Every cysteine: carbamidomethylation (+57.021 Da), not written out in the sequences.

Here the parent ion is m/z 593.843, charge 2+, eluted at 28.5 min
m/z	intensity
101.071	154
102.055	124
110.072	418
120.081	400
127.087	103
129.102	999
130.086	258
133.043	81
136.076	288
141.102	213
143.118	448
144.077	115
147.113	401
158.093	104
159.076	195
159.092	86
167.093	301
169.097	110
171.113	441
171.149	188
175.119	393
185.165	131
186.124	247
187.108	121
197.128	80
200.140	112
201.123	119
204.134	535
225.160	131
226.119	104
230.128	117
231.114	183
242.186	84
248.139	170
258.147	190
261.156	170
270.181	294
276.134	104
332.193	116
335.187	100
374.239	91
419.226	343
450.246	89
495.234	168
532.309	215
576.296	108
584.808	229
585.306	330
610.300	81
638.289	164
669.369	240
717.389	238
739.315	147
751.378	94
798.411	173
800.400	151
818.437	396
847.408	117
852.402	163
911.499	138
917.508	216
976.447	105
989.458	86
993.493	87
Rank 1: VAVVTGANTGIGK (0.99)
Mods: none; Matched intensity: 38%; Bond coverage: 7 of 12; Protein match: NADP-retinol dehydrogenase (RDH11, A0A5F5Q0A4); Precursor neutral mass: 1185.671 Da; Residues whose order the peaks leave open: V1-A2, G6-T9, G10-I11
Annotation:
y1-H2O	129.102
y1-NH3	130.086
a2	143.118
y1	147.113
b2	171.113
y2-H2O	186.124
y2-NH3	187.108
y2	204.134
a3	242.186
int(VTG)	258.147
b3	270.181
y4	374.239
y8	717.389
y9	818.437
y10	917.508
Likely interfering peptide: QFLEHLSGAGK [z=2] - b2 276.134, y4 332.193, y5 419.226, y6 532.309, y7 669.369, y8 798.411, y9 911.499

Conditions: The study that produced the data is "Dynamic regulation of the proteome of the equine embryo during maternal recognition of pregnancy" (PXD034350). Species sampled: Equus caballus. The study examines how the proteome and transcriptome of the equine embryo change during maternal recognition of pregnancy. Embryos were collected by uterine flushing from mares on days 10 to 13 after ovulation, and proteins were compared mainly between small (≤5 mm) and large (≥7 mm) embryos. Conditions of this sample: material: embryo (conceptus). The peptides come from proteins digested with trypsin. Instrument: Q Exactive HF (fragmentation by HCD).